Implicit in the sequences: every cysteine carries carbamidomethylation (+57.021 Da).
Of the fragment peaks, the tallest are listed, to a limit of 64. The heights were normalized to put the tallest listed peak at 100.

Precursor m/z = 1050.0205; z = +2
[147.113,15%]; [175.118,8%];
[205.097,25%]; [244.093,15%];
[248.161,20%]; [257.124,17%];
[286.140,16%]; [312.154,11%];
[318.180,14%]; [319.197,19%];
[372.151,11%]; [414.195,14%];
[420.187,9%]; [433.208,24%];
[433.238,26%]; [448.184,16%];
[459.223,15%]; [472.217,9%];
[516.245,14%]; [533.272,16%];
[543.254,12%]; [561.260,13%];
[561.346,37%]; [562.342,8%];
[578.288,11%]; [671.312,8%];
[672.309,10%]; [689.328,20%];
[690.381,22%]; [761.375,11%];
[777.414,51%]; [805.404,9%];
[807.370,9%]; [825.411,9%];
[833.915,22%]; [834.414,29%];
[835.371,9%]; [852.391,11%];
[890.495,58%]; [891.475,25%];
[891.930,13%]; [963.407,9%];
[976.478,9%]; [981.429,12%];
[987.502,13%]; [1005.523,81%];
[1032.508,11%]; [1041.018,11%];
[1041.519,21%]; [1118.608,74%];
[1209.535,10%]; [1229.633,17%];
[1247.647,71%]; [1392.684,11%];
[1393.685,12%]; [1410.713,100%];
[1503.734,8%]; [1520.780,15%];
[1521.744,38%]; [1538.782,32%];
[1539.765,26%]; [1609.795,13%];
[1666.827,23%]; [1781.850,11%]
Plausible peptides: {"FGLDGAQYEIDLSEKNATK": 0.99}
Formula: C92H143N23O33; Calculated mass: 2098.0219 Da; Error: +2.2 ppm; Bond coverage: 18 of 18; Measured neutral mass: 2098.026 Da
Explained peaks: {"147.11": "y1", "205.10": "b2", "244.09": "internal DGA", "248.16": "y2", "257.12": "internal GAQ", "286.14": "internal GLD", "318.18": "b3", "319.20": "y3", "372.15": "internal DGAQ", "420.19": "internal GAQY", "433.21": "b4", "433.24": "y4", "459.22": "internal SEKN", "472.22": "b5-H2O", "533.27": "a6", "543.25": "b6-H2O", "561.26": "b6", "561.35": "y5", "671.31": "b7-H2O", "672.31": "b7-NH3", "689.33": "b7", "690.38": "y6", "761.38": "y13-NH3(2+)", "777.41": "y7", "805.40": "y14(2+)", "825.41": "y15-NH3(2+)", "833.92": "b15(2+)", "834.41": "b15(2+) M+1", "835.37": "b8-NH3", "852.39": "b8", "890.50": "y8", "963.41": "b9-H2O", "976.48": "y18(2+)", "981.43": "b9", "987.50": "y9-H2O", "1005.52": "y9", "1041.02": "parent-H2O(2+)", "1041.52": "parent-NH3(2+)", "1118.61": "y10", "1209.54": "b11", "1229.63": "y11-H2O", "1247.65": "y11", "1392.68": "y12-H2O", "1393.69": "y12-NH3", "1410.71": "y12", "1520.78": "y13-H2O", "1521.74": "y13-NH3", "1538.78": "y13", "1609.80": "y14", "1666.83": "b15", "1781.85": "y16"}

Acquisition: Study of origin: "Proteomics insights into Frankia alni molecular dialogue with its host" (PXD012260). Sample organism: Frankia alni ACN14a. Proteomic profiling of the nitrogen-fixing actinobacterium Frankia alni ACN14a to define proteins involved in its molecular dialogue with its actinorhizal plant host. Sample details: strain: ACN14a. Proteins were proteolysed with trypsin. Spectrometer: Q Exactive.